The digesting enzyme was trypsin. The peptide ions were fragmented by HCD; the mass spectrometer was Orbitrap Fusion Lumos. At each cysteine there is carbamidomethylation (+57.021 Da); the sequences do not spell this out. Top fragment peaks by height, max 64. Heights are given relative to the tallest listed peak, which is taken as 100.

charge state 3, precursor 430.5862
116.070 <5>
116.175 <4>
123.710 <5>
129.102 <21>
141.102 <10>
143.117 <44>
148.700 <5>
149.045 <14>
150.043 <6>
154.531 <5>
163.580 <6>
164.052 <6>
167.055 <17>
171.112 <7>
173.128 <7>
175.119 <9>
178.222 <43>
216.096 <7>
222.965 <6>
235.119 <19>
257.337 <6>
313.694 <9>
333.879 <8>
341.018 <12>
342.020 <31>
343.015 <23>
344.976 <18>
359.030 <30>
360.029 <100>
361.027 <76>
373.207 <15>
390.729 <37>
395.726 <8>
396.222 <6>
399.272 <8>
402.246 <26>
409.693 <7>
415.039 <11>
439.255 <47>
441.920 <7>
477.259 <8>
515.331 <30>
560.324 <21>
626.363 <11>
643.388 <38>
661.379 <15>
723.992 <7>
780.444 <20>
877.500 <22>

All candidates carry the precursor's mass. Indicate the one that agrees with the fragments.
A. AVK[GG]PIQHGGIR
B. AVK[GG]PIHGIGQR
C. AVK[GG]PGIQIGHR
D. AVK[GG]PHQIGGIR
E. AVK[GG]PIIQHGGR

D fits best. Matches (b and y ions) = 8 for A, 7 for B, 7 for C, 10 for D and 7 for E.

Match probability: 99%
Annotated peaks: 439.255 [y8^2], 143.117 [a2], 643.388 [y6], 390.729 [y7^2], 515.331 [y5], 402.246 [y4], 877.500 [y8], 560.324 [y9^2], 780.444 [y7], 626.363 [y6-NH3], 175.119 [y1], 477.259 [K[GG]PH internal], 171.112 [b2], 396.222 [b3-NH3]